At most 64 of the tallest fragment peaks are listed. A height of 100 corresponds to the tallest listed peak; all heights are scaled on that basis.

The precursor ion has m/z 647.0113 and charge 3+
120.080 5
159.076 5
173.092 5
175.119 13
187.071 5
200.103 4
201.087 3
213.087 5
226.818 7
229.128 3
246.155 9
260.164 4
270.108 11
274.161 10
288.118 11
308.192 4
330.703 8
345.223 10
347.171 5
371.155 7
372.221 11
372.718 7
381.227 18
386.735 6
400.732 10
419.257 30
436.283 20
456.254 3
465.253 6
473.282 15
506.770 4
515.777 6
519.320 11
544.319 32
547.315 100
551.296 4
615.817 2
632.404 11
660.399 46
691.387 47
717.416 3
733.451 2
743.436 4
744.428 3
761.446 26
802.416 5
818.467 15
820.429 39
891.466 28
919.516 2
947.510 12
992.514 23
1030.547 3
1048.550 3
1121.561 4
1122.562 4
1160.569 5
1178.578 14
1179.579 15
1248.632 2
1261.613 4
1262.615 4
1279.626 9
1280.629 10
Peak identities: 175.119 = y1 +R, 246.155 = y2 +A, 345.223 = y3 +V, 473.282 = y4 +Q, 544.319 = y5 +A, 691.387 = y6 +F, 820.429 = y7 +E, 891.466 = y8 +A, 992.514 = y9 +T, 1121.561 = y10 +E, 1178.578 = y11 +G, 1279.626 = y12 +T, 419.257 = b1 +(+304.21)-N, 547.315 = b2 +Q, 660.399 = b3 +L, 761.446 = b4 +T, 818.467 = b5 +G, 947.510 = b6 +E, 1048.550 = b7 +T, 1248.632 = b9 +AE, 229.128 = y2-NH3, 456.254 = y4-NH3, 802.416 = y7-H2O, 1160.569 = y11-H2O, 1261.613 = y12-H2O, 743.436 = b4-H2O, 1030.547 = b7-H2O, 519.320 = a2, 632.404 = a3, 733.451 = a4, 919.516 = a6, 159.076 = int. TG, 173.092 = int. TA, 187.071 = int. GE, 200.103 = int. AQ, 201.087 = int. AE, 270.108 = int. TGE-H2O, 288.118 = int. TGE, 347.171 = int. FAQ, 120.080 = immonium F, 1122.562 = y10 M+1, 1179.579 = y11 M+1, 1262.615 = y12-H2O M+1, 1280.629 = y12 M+1
What it could be:
#1 (+304.21)-NQLTGETAEFAQVAR: very strong, 99%
Precursor error: -0.6 ppm
Share of listed intensity explained: 81%
Protein: Aconitate hydratase A (leuC, Q6MJJ3)
Precursor neutral mass: 1938.012 Da

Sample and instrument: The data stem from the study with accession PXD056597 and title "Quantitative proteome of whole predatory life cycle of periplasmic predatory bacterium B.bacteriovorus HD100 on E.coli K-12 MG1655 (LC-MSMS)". The sample was sourced from Bdellovibrio bacteriovorus HD100. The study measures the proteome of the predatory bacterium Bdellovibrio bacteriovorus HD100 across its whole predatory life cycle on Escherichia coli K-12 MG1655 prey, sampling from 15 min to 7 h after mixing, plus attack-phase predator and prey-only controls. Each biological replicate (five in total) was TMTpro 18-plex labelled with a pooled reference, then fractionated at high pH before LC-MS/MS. Conditions of this sample: strain: HD100 and K-12 MG1655; material: cell pellet; genotype: wild type; medium: Ca/HEPES buffer. The enzyme used for digestion was trypsin. The instrument used was Orbitrap Fusion Lumos.